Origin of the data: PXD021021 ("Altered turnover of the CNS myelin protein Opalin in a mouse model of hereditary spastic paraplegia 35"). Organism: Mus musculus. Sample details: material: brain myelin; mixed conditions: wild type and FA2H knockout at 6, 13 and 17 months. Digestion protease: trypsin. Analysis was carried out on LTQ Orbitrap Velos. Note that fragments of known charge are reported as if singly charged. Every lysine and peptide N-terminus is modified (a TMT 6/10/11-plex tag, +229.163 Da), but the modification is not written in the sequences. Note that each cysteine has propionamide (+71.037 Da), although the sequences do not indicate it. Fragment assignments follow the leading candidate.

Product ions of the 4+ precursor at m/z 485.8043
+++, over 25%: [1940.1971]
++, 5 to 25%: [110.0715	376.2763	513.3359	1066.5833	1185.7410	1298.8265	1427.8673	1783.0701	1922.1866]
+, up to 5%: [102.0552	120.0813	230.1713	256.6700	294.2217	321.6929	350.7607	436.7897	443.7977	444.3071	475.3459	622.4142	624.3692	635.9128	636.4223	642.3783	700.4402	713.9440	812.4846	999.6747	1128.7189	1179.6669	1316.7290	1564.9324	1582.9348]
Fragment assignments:
ion	m/z
y1	376.2763
y2	513.3359
y3	642.3783
y3^2+	321.6929
y5	812.4846
b1^2+	294.2217
b2^2+	350.7607
b3^2+	443.7977
b4	999.6747
b5	1128.7189
b6	1185.7410
b7	1298.8265
b8	1427.8673
b9	1564.9324
y3-18	624.3692
parent	1940.1971
Imm-E	102.0552
Imm-H	110.0715
intact tag	230.1713
Proposed sequence: KLWIEGIEHK - 99%
Monoisotopic mass: 1939.1864 Da | Precursor mass error: +0.9 ppm | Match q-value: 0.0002 | Protein match: Exocyst complex component 4 (Exoc4, O35382) | Location: 113-122 | Protein's organism: Mus musculus | Precursor neutral mass: 1939.188 Da | Order not fixed by the main ion series: none